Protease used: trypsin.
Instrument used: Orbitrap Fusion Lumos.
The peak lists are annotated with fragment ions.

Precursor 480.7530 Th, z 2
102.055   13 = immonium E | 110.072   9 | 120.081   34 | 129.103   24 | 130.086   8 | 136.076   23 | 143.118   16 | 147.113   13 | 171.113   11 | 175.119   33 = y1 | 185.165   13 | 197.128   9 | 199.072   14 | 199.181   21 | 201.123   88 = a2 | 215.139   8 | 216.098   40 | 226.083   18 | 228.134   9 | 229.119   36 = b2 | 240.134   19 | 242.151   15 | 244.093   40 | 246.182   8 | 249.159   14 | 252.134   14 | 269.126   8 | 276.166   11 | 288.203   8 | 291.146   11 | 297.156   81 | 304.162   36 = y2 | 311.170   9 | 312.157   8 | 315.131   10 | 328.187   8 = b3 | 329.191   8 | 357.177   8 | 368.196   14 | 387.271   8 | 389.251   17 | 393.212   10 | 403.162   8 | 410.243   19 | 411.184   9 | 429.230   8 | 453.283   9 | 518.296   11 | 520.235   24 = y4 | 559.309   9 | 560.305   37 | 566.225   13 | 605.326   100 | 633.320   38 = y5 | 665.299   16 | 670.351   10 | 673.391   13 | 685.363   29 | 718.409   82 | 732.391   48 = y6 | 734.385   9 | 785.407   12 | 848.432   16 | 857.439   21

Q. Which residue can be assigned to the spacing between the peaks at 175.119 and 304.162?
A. Here the gap is 129.043, a match for glutamate (E) with its residue mass of 129.043.

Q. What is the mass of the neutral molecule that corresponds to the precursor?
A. With 1.00728 as the proton mass, (m/z − 1.00728) × 2 = 959.491 Da.

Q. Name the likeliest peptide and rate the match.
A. DIVLTDER
Confidence in the match: very strong